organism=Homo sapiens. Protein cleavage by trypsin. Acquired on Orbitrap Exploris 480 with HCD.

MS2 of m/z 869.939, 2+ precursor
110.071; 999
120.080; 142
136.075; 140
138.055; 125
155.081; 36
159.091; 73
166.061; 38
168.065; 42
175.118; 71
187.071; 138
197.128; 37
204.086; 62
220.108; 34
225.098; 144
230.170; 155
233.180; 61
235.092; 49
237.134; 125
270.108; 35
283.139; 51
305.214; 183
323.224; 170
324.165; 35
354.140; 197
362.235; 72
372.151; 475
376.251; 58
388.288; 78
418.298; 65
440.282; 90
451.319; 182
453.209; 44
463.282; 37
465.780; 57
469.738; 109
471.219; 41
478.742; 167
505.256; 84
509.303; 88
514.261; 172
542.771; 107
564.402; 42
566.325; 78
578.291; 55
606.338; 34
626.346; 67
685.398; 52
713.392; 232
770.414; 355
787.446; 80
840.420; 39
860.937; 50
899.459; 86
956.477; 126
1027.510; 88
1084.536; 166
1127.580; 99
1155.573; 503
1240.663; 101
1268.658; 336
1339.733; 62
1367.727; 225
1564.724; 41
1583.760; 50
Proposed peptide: [TMTpro]-GFGFGQ[Deamidated]GAGALVHSE
Est. probability: 0.99
Other contenders: nothing close
Molecular formula: C72[13C]7H116N18[15N]2O24; Calculated mass: 1737.8647 Da; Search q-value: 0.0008; Protein match: Cysteine and glycine-rich protein 1 (CSRP1, P21291); Residues: 179-193; Protein's organism: Homo sapiens; Order taken from the database: S14-E15
Fragment assignments: 235.092 [y2]; 372.151 [y3]; 471.219 [y4]; 840.420 [y9]; 362.235 [b1]; 509.303 [b2]; 566.325 [b3]; 713.392 [b4]; 770.414 [b5]; 899.459 [b6]; 956.477 [b7]; 1027.510 [b8]; 1084.536 [b9]; 1155.573 [b10]; 1268.658 [b11]; 1367.727 [b12]; 354.140 [y3-H2O]; 453.209 [y4-H2O]; 685.398 [a4]; 1127.580 [a10]; 1240.663 [a11]; 1339.733 [a12]; 860.937 [p-H2O 2+]; 187.071 [int. GQ[Deamidated]]; 225.098 [int. HS]; 237.134 [int. VH]; 324.165 [int. VHS]; 110.071 [imm H]; 120.080 [imm F]; 305.214 [intact tag]